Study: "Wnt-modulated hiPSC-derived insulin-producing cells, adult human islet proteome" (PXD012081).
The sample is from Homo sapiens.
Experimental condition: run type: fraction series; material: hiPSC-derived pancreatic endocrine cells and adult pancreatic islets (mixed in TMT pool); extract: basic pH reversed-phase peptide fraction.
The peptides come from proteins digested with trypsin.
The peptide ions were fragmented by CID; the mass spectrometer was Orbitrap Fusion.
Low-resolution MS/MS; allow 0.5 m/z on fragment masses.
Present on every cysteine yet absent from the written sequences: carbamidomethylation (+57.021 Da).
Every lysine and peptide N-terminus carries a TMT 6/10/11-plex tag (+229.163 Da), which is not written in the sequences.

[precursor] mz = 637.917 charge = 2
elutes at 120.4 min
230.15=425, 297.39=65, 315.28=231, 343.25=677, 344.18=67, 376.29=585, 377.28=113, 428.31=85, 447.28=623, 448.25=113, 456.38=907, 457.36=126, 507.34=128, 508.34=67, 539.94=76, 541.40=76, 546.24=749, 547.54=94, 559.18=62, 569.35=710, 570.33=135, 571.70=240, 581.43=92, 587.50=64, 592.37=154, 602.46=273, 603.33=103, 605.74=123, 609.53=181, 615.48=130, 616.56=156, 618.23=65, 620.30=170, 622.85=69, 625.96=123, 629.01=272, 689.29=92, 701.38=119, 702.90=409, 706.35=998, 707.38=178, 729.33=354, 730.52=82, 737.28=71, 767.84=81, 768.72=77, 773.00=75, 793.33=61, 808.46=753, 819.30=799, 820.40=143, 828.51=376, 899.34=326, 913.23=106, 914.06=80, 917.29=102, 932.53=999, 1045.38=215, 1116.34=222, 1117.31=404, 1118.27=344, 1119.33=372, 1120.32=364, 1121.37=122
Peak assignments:
m/z 376.29: y1
m/z 447.28: y2
m/z 546.24: y3
m/z 706.35: y4
m/z 819.30: y5
m/z 932.53: y6
m/z 343.25: b1
m/z 456.38: b2
m/z 569.35: b3
m/z 729.33: b4
m/z 828.51: b5
m/z 899.34: b6
m/z 689.29: y4-NH3
m/z 315.28: a1
m/z 428.31: a2
m/z 541.40: a3
m/z 701.38: a4
m/z 629.01: parent-H2O 2+
m/z 377.28: y1 iso1
m/z 448.25: y2 iso1
m/z 457.36: b2 iso1
m/z 570.33: b3 iso1
m/z 707.38: y4 iso1
m/z 730.52: b4 iso1
m/z 820.40: y5 iso1
Candidates, best first:
#1 LLLCVAK: confident, 99%
Chemical formula: C53[13C]8H109N11[15N]2O13S | Theoretical neutral mass: 1273.8198 Da | Matched intensity: 59% | Source protein: Ubiquitin carboxyl-terminal hydrolase 34 (USP34, Q70CQ2) | Species: Homo sapiens | Order taken from the database: none